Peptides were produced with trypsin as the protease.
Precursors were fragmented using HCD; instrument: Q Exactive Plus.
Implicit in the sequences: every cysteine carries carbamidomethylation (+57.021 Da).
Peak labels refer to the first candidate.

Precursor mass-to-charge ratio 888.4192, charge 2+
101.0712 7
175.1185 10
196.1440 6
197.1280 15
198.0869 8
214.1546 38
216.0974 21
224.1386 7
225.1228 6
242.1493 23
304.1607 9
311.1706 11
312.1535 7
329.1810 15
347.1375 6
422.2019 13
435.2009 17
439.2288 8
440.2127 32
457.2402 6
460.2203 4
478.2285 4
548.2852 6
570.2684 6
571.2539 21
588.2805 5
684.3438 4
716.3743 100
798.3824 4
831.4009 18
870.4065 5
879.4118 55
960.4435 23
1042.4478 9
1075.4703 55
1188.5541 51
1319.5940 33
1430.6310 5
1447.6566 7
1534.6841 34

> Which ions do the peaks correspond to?
a1 101.0712, y1 175.1185, internal SQ-H2O 198.0869, a2 214.1546, internal SQ 216.0974, b2-H2O 224.1386, b2-NH3 225.1228, b2 242.1493, y2 304.1607, b3-H2O 311.1706, b3-NH3 312.1535, b3 329.1810, internal SQM 347.1375, y3 435.2009, b4-H2O 439.2288, b4-NH3 440.2127, b4 457.2402, internal LSQM 460.2203, y4 548.2852, b5-H2O 570.2684, b5-NH3 571.2539, b5 588.2805, b6-NH3 684.3438, y6 716.3743, b7-H2O 798.3824, y7 831.4009, prec-H2O^2 879.4118, y8 960.4435, b9-H2O 1042.4478, y9 1075.4703, y10 1188.5541, y11 1319.5940, y12-NH3 1430.6310, y12 1447.6566, y13 1534.6841

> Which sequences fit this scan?
QLSQMLDEDPALMER
Confidence: 0.99
Not ruled out: none

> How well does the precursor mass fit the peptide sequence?
Compared with the calculated m/z (888.4188), the error amounts to +0.5 ppm.